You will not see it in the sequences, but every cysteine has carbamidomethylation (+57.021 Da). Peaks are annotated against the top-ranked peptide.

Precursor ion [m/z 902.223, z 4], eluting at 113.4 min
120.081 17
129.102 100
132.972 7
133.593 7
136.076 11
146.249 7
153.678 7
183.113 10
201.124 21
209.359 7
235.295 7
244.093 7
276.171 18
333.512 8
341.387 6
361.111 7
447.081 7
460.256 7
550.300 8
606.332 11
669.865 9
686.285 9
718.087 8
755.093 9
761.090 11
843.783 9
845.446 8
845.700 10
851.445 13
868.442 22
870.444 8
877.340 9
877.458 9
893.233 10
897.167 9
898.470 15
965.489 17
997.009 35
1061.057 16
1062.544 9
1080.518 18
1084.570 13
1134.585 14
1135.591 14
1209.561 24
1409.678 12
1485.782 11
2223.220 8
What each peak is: 550.300 is y4; 851.445 is y7; 965.489 is y8; 1080.518 is y9; 1209.561 is y10; 1409.678 is y12; 868.442 is y15^2+; 997.009 is y18^2+; 1061.057 is y19^2+; 1134.585 is y20^2+; 669.865 is b11^2+; 1485.782 is b12; 201.124 is a2; 120.081 is Imm-F
Plausible peptides:
#1 DIKEFKSMFIVFKGVTPTKTVEDNGMLRFEV 90%
Elemental formula: C165H261N39O47S2; Calculated monoisotopic mass: 3604.8673 Da; Order taken from the database: D1-V11, G14-T16, P17-K19, T20-V21, G25-L27, R28-V31

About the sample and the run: The protease used was Asp-N. Instrument: Orbitrap Exploris 480 (fragmentation by HCD).